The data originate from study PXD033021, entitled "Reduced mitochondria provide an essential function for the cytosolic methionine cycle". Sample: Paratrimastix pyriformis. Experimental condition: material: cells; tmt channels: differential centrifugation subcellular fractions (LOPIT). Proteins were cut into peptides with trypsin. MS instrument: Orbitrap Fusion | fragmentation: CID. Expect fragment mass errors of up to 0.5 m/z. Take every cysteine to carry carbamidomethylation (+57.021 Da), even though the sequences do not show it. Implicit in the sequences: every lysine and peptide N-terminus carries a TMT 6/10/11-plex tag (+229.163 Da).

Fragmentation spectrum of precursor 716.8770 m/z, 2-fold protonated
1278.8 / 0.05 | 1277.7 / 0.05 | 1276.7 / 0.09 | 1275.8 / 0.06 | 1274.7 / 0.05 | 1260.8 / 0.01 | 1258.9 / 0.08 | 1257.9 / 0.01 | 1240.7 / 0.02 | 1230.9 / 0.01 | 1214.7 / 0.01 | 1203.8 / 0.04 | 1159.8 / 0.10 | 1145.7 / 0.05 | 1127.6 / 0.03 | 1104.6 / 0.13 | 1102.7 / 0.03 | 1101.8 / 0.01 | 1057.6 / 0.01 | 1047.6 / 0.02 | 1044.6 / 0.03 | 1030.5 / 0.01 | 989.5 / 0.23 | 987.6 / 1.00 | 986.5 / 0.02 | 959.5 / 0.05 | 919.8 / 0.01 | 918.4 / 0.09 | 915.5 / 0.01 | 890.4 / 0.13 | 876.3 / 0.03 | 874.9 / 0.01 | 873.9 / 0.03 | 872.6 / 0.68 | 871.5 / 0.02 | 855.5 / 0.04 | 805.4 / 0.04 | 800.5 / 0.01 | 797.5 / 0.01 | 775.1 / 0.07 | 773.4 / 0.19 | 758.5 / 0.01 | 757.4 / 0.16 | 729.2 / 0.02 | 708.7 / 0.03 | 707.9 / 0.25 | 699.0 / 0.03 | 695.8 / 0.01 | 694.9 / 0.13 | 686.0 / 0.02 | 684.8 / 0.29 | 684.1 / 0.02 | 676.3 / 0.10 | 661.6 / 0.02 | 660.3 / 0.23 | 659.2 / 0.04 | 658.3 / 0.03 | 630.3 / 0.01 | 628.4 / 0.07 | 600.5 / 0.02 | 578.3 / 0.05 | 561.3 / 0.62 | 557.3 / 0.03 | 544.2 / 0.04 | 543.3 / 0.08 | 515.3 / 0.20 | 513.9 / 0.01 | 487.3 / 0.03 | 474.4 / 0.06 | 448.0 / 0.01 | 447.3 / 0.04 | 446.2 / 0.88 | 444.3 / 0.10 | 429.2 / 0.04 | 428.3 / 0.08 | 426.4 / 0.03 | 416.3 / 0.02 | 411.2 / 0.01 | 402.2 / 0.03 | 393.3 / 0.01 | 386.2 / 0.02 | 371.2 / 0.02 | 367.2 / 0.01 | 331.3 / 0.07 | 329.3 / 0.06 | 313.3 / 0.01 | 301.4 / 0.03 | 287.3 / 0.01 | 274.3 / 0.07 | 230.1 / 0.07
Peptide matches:
- VGEIEDN[Deamidated]GTIR	confident, 99%
Mods: deamidation on N7 | Theoretical neutral mass: 1431.7408 Da | Precursor error: -1.0 ppm | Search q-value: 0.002 | Taxon: Paratrimastix pyriformis | Neutral mass: 1431.739 Da
Interpreted peaks:
987.6,b7
446.2,y4
872.6,b6
561.3,y5
707.9,p-H2O^2
515.3,b3
757.4,b5
1104.6,y10
676.3,y6
918.4,y8
543.3,y5-H2O
428.3,y4-H2O
628.4,b4
329.3,b1
959.5,a7
1145.7,b9
447.3,y4 iso1
805.4,y7
1044.6,b8
658.3,y6-H2O
487.3,a3
1127.6,b9-H2O
1240.7,b10-H2O
600.5,a4
386.2,b2
758.5,b5 iso1